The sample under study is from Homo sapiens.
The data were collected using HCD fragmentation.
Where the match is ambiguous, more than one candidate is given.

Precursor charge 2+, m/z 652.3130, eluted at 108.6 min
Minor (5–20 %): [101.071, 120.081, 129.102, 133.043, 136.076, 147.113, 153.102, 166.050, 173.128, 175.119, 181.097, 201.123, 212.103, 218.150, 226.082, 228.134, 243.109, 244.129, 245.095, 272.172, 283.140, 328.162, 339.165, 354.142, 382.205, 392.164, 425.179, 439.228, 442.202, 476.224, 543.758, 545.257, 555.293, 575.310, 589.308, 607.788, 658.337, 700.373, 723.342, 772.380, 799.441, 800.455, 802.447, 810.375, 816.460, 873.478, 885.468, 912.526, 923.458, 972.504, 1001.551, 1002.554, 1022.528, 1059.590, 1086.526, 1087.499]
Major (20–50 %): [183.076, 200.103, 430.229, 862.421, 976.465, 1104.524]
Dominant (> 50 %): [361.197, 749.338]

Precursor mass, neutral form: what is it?
1302.611 Da, where the mass equals 2 times (m/z − 1.00728).

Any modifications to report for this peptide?
Yes, specifically carbamidomethylation on C6.

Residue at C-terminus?
The residue is arginine (R).

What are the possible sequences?
AQQNIC(+57.02)LDWR
Est. probability: 0.99
Runners-up: none close

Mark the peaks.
{"imm Q": 101.071, "imm C(cam)": 133.043, "y1": 175.119, "b2-NH3": 183.076, "b2": 200.103, "int(NI)": 228.134, "int(QN)": 243.109, "b3": 328.162, "y2": 361.197, "b4-NH3": 425.179, "b4": 442.202, "y3": 476.224, "y8-H2O 2+": 543.758, "b5": 555.293, "y4": 589.308, "y9-H2O 2+": 607.788, "y5": 749.338, "y6": 862.421, "y7": 976.465, "y8-NH3": 1087.499, "y8": 1104.524}

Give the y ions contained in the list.
y1, y2, y3, y4, y5, y6, y7 and y8.